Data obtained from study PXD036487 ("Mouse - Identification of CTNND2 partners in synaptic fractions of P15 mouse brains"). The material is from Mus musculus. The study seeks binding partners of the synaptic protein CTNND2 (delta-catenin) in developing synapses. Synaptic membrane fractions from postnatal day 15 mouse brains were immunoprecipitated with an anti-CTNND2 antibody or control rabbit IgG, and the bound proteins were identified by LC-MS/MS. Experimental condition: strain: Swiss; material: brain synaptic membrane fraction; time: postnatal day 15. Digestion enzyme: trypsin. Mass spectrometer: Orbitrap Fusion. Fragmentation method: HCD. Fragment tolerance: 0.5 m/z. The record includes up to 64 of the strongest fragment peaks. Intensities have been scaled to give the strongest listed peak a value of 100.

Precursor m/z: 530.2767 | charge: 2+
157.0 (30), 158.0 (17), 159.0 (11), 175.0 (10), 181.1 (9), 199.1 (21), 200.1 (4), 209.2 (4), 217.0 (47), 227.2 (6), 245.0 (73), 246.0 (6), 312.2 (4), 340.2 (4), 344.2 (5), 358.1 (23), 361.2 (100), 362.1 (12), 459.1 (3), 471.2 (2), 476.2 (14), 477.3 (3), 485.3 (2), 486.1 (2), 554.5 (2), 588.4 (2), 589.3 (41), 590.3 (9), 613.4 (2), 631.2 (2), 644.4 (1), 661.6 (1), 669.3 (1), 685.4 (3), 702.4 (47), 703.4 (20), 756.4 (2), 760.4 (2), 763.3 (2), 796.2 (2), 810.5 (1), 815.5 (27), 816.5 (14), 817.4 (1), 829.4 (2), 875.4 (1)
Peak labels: y1-H2O 157.0 | immonium W 159.0 | y1 175.0 | a2 217.0 | b2-H2O 227.2 | b2 245.0 | b3-H2O 340.2 | y2-NH3 344.2 | b3 358.1 | y2 361.2 | y2 iso1 362.1 | y3-NH3 459.1 | b4 471.2 | y3 476.2 | y3 iso1 477.3 | y4 589.3 | y4 iso1 590.3 | y5-NH3 685.4 | y5 702.4 | y5 iso1 703.4 | y6 815.5 | y6 iso1 816.5
First choice: DELLLDWR - 99%
Monoisotopic mass: 1058.5397 Da
Bonds covered: 6 of 7
Protein: Ubiquitin carboxyl-terminal hydrolase 19 (Usp19, Q3UJD6)
Organism: Mus musculus
Residues the ladder does not order: D1-E2